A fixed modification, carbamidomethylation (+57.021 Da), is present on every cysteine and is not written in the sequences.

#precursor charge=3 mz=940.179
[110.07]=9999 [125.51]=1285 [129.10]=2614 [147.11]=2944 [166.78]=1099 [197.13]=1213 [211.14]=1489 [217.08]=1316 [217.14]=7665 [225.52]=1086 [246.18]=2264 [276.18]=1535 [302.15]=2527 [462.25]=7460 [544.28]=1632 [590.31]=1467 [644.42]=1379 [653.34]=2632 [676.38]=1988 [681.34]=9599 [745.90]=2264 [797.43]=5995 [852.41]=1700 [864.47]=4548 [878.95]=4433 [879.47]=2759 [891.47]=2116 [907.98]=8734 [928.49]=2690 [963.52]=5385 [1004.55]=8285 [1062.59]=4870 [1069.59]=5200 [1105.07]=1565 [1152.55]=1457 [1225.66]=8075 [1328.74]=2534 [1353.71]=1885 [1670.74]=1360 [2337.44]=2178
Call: MIGLEHPLIPVQHQYVVTSTISEVK 99%
Formula: C128H208N32O37S
Calculated monoisotopic mass: 2817.5099 Da
Share of listed intensity explained: 87%
Protein match: Dimethylglycine dehydrogenase, mitochondrial (DMGDH, Q9UI17)
Taxon: Homo sapiens
Observed mass: 2817.515 Da
Labelled peaks: {"immonium H": 110.07, "y1-H2O": 129.10, "y1": 147.11, "PV internal": 197.13, "PL internal": 211.14, "SE internal": 217.08, "a2": 217.14, "y2": 246.18, "b3": 302.15, "y4": 462.25, "b5": 544.28, "a6": 653.34, "y6": 676.38, "b6": 681.34, "y13^2": 745.90, "b14^2": 797.43, "y8": 864.47, "b15^2": 878.95, "b8": 891.47, "y16^2": 907.98, "b16^2": 928.49, "y9": 963.52, "b9": 1004.55, "y10": 1062.59, "y19^2": 1069.59, "y11": 1225.66, "b12": 1328.74, "y12": 1353.71}

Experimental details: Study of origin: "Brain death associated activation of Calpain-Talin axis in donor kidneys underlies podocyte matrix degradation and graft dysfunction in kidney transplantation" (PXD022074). Taxonomy: Homo sapiens. Experimental condition: run type: fraction series; material: kidney cortex biopsy, pooled; fraction: gel slice 08. Protease for the digest: trypsin. The mass spectrometer was Q Exactive HF.